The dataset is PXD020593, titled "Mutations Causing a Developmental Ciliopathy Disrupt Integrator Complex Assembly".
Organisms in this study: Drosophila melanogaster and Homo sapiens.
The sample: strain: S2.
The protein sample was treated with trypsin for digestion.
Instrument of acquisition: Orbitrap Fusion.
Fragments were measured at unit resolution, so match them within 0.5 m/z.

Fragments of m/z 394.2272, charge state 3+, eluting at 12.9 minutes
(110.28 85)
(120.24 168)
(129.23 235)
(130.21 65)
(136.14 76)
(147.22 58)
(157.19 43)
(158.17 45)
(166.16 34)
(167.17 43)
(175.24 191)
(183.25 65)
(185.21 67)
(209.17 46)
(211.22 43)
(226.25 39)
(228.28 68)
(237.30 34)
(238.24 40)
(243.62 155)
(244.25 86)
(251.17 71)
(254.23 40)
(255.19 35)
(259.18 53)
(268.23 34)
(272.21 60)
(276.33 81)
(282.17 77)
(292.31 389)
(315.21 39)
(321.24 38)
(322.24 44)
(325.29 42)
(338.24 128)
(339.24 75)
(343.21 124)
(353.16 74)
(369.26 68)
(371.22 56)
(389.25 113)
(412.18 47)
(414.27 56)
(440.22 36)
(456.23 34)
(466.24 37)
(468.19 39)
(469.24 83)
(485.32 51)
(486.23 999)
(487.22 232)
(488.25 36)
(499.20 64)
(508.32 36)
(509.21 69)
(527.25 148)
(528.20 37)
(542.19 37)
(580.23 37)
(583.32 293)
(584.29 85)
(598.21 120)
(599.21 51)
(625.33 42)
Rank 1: VKDPSAPPLTR, probability 0.99
Mods: none | Formula: C52H89N15O16 | Calculated monoisotopic mass: 1179.6612 Da | Explained intensity: 54% | Bonds covered: 9 of 10 | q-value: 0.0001 | From protein: Protein asunder (Asun, Q9VEX5) | Location: 443-453 | Precursor neutral mass: 1179.660 Da | Residues the ladder does not order: V1-K2
Fragment annotation: y1 at 175.24 | y2 at 276.33 | y3 at 389.25 | y4 at 486.23 | y4^2+ at 243.62 | y5 at 583.32 | y5^2+ at 292.31 | b2 at 228.28 | b3 at 343.21 | b4 at 440.22 | b5 at 527.25 | b6 at 598.21 | y4-NH3 at 469.24 | a3 at 315.21 | y4 M+1 at 487.22 | b5 M+1 at 528.20 | y5 M+1 at 584.29 | b6 M+1 at 599.21